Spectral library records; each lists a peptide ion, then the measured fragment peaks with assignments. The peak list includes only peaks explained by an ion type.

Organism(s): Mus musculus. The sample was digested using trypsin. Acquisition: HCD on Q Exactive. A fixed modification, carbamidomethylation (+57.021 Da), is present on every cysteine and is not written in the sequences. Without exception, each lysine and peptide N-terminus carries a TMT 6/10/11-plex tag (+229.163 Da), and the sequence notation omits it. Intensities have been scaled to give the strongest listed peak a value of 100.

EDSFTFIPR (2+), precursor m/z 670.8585
102.056 <7> <immonium E>
112.087 <20> <immonium R-NH3>
120.081 <97> <immonium F>
158.093 <28> <y1-NH3>
175.119 <62> <y1>
230.170 <100> <whole tag>
255.145 <70> <y2-NH3>
272.172 <59> <y2>
331.218 <26> <a1>
359.213 <26> <b1>
368.230 <9> <y3-NH3>
385.257 <9> <y3>
396.192 <13> <int. FTF>
474.240 <64> <b2>
561.273 <31> <b3>
633.373 <7> <y5>
680.347 <11> <a4>
708.340 <30> <b4>
791.378 <46> <b5-H2O>
809.389 <61> <b5>
867.473 <61> <y7>
928.461 <20> <a6>
938.447 <29> <b6-H2O>
956.457 <48> <b6>
982.499 <15> <y8>
1069.540 <11> <b7>
Match probability: 99%